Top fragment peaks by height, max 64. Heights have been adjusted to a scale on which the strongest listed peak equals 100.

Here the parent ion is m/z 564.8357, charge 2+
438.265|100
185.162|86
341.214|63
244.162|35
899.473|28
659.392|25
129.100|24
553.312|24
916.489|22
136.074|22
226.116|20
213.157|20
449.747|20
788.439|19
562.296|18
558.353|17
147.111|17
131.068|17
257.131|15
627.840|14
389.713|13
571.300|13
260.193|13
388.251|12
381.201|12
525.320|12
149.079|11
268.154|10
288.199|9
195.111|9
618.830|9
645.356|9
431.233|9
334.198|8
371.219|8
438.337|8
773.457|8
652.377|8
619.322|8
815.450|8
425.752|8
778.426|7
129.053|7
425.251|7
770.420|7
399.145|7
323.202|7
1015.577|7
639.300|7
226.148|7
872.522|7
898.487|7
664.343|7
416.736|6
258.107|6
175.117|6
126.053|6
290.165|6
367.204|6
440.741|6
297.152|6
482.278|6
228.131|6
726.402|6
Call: LVQETGLQLK, very high
Elemental formula: C50H89N13O16
Theoretical neutral mass: 1127.6550 Da
Error: +1.6 ppm
Backbone bonds with an ion: 7 of 9
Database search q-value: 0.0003
Residues whose order the peaks leave open: L1-V2, G6-L7
Ion assignments: y1 at 147.11, y2 at 260.19, y3 at 388.25, y5 at 558.35, y6 at 659.39, y7 at 788.44, y8 at 916.49, b2 at 213.16, b3 at 341.21, b5 at 571.30, y1-H2O at 129.10, y3-NH3 at 371.22, y8-H2O at 898.49, y8-NH3 at 899.47, y8-H2O^2 at 449.75, b3-H2O at 323.20, a2 at 185.16

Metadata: Derived from Arabidopsis thaliana. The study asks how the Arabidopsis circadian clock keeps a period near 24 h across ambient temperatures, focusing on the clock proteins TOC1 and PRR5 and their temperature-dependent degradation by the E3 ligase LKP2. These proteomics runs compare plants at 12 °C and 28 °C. The digest was prepared with trypsin. Fragmentation by HCD; spectra measured on Orbitrap Exploris 480.